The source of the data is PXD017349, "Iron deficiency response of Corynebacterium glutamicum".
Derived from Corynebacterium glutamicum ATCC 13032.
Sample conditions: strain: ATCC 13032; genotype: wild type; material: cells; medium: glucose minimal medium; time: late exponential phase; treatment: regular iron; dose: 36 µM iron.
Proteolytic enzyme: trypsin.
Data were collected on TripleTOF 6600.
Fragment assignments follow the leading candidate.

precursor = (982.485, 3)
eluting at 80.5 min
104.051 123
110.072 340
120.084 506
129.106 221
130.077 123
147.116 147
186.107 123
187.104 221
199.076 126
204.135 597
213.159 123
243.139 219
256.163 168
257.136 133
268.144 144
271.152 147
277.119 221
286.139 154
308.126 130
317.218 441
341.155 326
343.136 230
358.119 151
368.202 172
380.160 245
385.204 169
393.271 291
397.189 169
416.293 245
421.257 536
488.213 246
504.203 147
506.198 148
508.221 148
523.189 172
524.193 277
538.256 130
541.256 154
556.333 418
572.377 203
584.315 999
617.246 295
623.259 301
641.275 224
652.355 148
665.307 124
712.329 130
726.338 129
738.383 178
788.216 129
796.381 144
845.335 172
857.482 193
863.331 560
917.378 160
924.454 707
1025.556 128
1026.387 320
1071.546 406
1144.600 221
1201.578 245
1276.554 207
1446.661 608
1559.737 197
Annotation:
- immonium M, 104.051
- immonium H, 110.072
- y1, 147.116
- y2, 204.135
- y3, 317.218
- internal GNNG, 343.136
- y4, 416.293
- b4, 421.257
- internal PGGEF, 488.213
- internal FEMD, 523.189
- y6, 572.377
- b5, 584.315
- b7, 738.383
- y9, 857.482
- b9, 924.454
- b10, 1071.546
- y12, 1144.600
- b13, 1446.661
- b14, 1559.737
Match: AVLHYPGGEFEMDIIEASEGNNGVVLGK, probability 99%
Modifications: none
Monoisotopic mass: 2944.4277 Da
Backbone bonds with an ion: 14 of 27
Source protein: Citrate synthase (gltA, P42457)
Species: Corynebacterium glutamicum
Measured neutral mass: 2944.433 Da
Order not shown by the fragments: A1-H4, P6-G7, G8-E9, E11-D13, I15-E16, A17-E19, G20-N22, G23-V24